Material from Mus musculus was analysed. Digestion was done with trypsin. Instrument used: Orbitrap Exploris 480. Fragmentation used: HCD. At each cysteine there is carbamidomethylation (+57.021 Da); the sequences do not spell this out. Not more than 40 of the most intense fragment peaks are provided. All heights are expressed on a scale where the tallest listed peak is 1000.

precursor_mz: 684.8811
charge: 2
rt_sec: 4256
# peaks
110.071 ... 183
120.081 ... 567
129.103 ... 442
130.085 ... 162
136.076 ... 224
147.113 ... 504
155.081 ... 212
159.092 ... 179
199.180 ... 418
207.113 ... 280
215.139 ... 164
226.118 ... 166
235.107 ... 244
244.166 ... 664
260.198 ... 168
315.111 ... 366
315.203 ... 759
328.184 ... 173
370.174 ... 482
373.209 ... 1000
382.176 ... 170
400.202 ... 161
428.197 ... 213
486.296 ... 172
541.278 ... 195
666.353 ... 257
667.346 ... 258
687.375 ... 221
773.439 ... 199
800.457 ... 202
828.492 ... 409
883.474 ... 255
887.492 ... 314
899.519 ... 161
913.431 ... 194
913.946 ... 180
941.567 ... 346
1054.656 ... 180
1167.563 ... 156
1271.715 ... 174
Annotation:
373.209 y3
147.113 y1
129.103 y1-H2O
828.492 y7
315.111 b3
941.567 y8
883.474 b8
428.197 b4
155.081 b2
541.278 b5
1054.656 y9
1271.715 y11
486.296 y4
130.085 y1-NH3
400.202 a4
Best hit: PGCIITQLLPEK - very high
Mods: only the fixed ones
Formula: C61H105N15O18S
Monoisotopic mass: 1367.7483 Da
Termini: one end was not made by the enzyme
Order not shown by the fragments: T6-L8, P10-E11